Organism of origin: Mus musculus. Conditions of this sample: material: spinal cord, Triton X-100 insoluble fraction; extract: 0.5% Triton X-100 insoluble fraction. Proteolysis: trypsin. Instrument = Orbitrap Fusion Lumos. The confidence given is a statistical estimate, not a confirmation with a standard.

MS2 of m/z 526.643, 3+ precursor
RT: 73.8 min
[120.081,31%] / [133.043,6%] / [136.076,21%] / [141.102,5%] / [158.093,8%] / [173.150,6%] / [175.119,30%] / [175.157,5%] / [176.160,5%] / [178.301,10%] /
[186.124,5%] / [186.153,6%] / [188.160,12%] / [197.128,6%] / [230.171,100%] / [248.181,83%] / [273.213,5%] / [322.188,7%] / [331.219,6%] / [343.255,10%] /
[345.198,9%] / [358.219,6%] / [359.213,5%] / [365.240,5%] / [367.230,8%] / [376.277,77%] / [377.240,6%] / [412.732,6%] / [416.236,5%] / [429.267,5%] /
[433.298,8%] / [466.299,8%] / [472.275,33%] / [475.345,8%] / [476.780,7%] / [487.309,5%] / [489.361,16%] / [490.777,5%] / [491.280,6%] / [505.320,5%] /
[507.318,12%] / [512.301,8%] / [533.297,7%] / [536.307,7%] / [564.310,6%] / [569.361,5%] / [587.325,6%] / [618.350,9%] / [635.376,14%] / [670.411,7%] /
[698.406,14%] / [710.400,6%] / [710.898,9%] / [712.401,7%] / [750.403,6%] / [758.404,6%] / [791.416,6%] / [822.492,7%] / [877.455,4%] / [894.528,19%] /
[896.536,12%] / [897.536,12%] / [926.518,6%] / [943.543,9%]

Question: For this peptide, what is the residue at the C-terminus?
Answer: K = lysine.

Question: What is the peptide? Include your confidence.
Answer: [TMT6plex]-LRSELDQMK[TMT6plex] (secure)

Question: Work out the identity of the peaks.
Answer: cleaved tag (230.17); b1 (343.26); b4^2 (358.22); y1 (376.28); b6^2 (472.28); y2 (507.32); b7^2 (536.31); b3-NH3 (569.36); y3-NH3 (618.35); y3 (635.38); b4-NH3 (698.41); y4 (750.40); b6-NH3 (926.52); b6 (943.54)

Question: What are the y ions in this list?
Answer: y1, y2, y3 and y4.

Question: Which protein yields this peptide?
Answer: Liprin-alpha-2 (Ppfia2, Q8BSS9), residues 525 to 533.

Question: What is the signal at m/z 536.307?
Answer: The peak at m/z 536.307 is b7^2: the first 7 residues (LRSELDQ), charge 2+.

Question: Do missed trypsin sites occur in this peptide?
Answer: Count: 1. Location: after R2.